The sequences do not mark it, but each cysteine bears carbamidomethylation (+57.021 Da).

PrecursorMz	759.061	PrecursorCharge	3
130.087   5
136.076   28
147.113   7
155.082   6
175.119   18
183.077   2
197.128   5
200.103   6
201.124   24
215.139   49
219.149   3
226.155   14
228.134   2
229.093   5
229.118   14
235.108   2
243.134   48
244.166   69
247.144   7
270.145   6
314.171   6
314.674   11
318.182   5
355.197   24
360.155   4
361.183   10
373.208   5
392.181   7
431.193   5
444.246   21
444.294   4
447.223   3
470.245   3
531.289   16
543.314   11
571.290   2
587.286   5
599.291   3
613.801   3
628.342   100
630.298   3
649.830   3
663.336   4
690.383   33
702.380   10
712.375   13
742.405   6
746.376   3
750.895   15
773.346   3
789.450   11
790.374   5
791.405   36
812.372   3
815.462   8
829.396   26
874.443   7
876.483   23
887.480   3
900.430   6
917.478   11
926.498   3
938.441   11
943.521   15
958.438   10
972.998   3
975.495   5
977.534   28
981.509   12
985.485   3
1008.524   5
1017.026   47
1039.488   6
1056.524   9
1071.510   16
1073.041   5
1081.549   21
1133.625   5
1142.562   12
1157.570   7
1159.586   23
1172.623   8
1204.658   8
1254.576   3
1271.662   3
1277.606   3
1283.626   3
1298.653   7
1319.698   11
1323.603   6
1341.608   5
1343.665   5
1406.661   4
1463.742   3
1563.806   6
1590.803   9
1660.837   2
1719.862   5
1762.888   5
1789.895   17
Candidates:
- IEAQNRPFDAK[+27.9949]TSVFVAEPK, 0.90
Chemical formula: C102H159N27O32
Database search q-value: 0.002
Organism: Mus musculus
Order taken from the database: N5-R6, P7-D9
Explained peaks: y(2) = 244.166, a(2) = 215.139, b(2) = 243.134, y(18)++ = 1017.026, y(6) = 690.383, y(9) = 977.534, y(3)-H2O = 355.197, y(8) = 876.483, y(4) = 444.246, y(19)++ = 1081.549, y(2)-H2O = 226.155, b(6) = 712.375, y(17)++ = 981.509, b(10) = 1142.562, y(5) = 543.314, y(16)++ = 917.478, y(7) = 789.450, b(19)-NH3++ = 1056.524, y(11) = 1204.658, y(1) = 147.113, b(11) = 1298.653, int VF = 247.144, int AQ = 200.103, b(3) = 314.171, y(14) = 1563.806, int FVA = 318.182, y(10) = 1133.625, int PFDAK[+27.9949] = 587.286, y(19)-NH3++ = 1073.041, y(1)-NH3 = 130.087, int PFDA = 431.193, y(3) = 373.208, int PFD = 360.155, int VF-CO = 219.149, b(11)++ = 649.830, y(17)-NH3++ = 972.998, int AQNR = 470.245, int FVAE = 447.223, int AK[+27.9949] = 228.134

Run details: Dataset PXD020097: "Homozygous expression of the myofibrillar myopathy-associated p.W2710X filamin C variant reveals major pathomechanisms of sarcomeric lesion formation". The sample is from Mus musculus. The study examines homozygous knock-in mice carrying the myofibrillar myopathy-associated filamin C p.W2711X truncation to uncover mechanisms of sarcomeric lesion formation. Type I and type II fibers were laser-microdissected from soleus muscle of homozygous and wild-type mice and compared by label-free spectral-counting proteomics. Sample details: material: soleus muscle fiber sarcoplasm, laser-microdissected; extract: tryptic digest. The proteins had been digested by trypsin. Recorded on Q Exactive.